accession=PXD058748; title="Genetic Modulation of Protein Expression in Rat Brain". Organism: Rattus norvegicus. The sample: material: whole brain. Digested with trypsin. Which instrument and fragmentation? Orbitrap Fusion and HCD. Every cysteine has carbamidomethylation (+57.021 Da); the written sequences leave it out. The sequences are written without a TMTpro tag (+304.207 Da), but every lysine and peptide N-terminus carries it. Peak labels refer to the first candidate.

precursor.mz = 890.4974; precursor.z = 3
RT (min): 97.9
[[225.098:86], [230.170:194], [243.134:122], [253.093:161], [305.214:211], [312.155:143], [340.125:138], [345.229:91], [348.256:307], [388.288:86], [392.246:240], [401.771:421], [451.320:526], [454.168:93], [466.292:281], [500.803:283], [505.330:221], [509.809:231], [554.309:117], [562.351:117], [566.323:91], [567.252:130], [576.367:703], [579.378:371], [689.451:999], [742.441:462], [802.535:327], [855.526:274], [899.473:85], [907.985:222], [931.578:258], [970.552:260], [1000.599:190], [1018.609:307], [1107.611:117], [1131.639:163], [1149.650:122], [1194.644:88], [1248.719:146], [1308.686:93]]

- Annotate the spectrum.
  451.320: y1 +K, 579.378: y2 +Q, 742.441: y3 +Y, 855.526: y4 +L, 970.552: y5 +D, 1107.611: y6 +H, 554.309: y6^2, 1194.644: y7 +S, 1308.686: y8 +N, 392.246: b1 +S, 505.330: b2 +L, 576.367: b3 +A, 689.451: b4 +I, 802.535: b5 +L, 931.578: b6 +E, 1018.609: b7 +S, 1149.650: b8 +M, 1248.719: b9 +V, 907.985: b14^2, 562.351: y2-NH3, 1000.599: b7-H2O, 1131.639: b8-H2O, 899.473: b14-NH3^2, 225.098: int SH, 243.134: int LE, 253.093: int HD, 340.125: int SHD, 454.168: int NSHD, 305.214: whole tag

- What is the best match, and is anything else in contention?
  SLAILESMVLNSHDLYQK, very strong